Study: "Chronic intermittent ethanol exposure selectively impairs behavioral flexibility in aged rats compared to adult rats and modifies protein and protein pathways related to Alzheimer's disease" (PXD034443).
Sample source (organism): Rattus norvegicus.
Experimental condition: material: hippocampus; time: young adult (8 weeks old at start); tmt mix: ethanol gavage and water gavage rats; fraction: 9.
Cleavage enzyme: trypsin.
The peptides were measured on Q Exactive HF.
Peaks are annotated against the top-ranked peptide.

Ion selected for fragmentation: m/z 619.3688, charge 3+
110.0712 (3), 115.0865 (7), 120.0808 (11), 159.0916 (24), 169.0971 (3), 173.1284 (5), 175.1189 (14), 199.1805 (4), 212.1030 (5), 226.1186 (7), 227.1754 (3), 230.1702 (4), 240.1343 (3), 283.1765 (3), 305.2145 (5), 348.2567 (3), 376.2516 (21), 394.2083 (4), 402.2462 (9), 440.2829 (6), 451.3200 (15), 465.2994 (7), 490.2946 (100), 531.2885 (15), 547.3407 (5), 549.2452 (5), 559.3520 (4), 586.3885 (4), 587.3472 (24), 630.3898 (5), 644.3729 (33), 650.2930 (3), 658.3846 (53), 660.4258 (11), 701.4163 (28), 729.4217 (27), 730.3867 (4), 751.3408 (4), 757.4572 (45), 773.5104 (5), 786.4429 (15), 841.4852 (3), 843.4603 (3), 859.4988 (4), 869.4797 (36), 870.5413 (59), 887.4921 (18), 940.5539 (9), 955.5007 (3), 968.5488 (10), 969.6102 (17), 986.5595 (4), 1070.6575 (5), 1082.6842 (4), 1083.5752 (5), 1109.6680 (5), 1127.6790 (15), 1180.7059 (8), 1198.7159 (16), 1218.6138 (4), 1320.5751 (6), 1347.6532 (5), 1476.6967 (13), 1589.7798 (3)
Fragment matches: 175.1189 = y1, 402.2462 = y3, 531.2885 = y4, 644.3729 = y5, 757.4572 = y6, 870.5413 = y7, 969.6102 = y8, 1070.6575 = y9, 1127.6790 = y10, 1198.7159 = y11, 376.2516 = b1, 490.2946 = b2, 587.3472 = b3, 658.3846 = b4, 729.4217 = b5, 786.4429 = b6, 887.4921 = b7, 986.5595 = b8, 1109.6680 = y10-H2O, 1180.7059 = y11-H2O, 869.4797 = b7-H2O, 968.5488 = b8-H2O, 348.2567 = a1, 559.3520 = a3, 630.3898 = a4, 859.4988 = a7, 169.0971 = PA internal, 199.1805 = IL-CO internal, 212.1030 = NP internal, 227.1754 = IL internal, 240.1343 = PAA internal, 305.2145 = whole tag
Candidate sequences:
1) (+304.21)-ANPAAGTVILLENLR (99%)
Modified residues: a TMTpro tag on the N-terminus
Mass error: -0.3 ppm
Share of listed intensity explained: 72%
Backbone bonds with an ion: 13 of 14
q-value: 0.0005
Organism: Rattus norvegicus
Observed mass: 1855.085 Da
Termini: one end was not made by the enzyme